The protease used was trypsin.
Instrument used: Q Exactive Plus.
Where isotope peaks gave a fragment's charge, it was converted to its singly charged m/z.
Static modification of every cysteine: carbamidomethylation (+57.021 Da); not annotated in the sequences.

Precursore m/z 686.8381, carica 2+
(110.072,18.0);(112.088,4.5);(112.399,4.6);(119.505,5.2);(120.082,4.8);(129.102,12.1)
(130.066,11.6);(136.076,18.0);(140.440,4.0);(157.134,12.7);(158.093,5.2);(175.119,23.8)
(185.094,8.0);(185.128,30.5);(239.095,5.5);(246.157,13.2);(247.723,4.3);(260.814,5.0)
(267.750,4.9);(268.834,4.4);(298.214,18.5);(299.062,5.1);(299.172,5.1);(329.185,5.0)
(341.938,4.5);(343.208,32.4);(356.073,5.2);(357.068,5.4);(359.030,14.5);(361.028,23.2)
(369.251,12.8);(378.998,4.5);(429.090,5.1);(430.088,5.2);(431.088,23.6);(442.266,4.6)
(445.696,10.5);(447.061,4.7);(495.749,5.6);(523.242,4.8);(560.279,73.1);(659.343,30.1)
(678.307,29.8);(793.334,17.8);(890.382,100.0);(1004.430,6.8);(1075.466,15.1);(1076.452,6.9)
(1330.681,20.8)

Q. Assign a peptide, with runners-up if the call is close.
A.
1) AIIANPN[Deamidated]SSAEER: 99%

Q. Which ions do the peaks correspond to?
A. 175.119: y1; 678.307: y6; 793.334: y7; 890.382: y8; 445.696: y8^2; 1004.430: y9; 1075.466: y10; 185.128: b2; 298.214: b3; 369.251: b4; 158.093: y1-17; 157.134: a2; 299.172: int. IAN; 112.088: immonium R-17

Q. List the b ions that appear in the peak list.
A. b2, b3 and b4.

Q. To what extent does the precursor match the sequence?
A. The theoretical value, m/z 686.8388, yields a relative error of -1.0 ppm.